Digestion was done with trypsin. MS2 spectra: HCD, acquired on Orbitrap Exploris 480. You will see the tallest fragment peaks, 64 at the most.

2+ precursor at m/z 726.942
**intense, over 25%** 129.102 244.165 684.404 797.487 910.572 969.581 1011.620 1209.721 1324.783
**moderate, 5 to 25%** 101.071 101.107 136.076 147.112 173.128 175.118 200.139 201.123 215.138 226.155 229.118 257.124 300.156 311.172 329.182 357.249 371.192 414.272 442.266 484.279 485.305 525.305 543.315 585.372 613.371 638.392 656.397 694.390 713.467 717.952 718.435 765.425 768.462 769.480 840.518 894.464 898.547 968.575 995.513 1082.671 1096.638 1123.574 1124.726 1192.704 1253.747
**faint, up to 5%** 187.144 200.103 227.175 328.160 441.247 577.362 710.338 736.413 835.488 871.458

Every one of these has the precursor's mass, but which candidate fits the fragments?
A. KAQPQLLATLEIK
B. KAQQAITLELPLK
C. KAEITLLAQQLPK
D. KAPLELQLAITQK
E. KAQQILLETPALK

Answer: C (KAEITLLAQQLPK). Looking at matched b and y ions, we get 4 for A, 6 for B, 21 for C, 4 for D and 4 for E.

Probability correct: 0.99
Identified fragments: 244.165 = y2+; 129.102 = y1-H2O+; 1011.620 = y9+; 1209.721 = b11+; 684.404 = y6+; 797.487 = y7+; 1324.783 = y12+; 910.572 = y8+; 1253.747 = y11+; 769.480 = b7+; 1096.638 = b10+; 442.266 = b4+; 656.397 = b6+; 329.182 = b3+; 101.071 = imm. Q; 200.139 = b2+; 840.518 = b8+; 414.272 = a4+; 968.575 = b9+; 613.371 = y5+; 226.155 = y2-H2O+; 718.435 = precursor-NH3++; 357.249 = y3+; 543.315 = b5+; 147.112 = y1+; 101.107 = a1+; 485.305 = y4+; 311.172 = b3-H2O+; 257.124 = int(QQ); 525.305 = b5-H2O+; 638.392 = b6-H2O+; 215.138 = int(IT); 328.160 = int(AQQ); 200.103 = int(AQ); 441.247 = int(LAQQ); 227.175 = int(LL); 187.144 = int(IT-CO)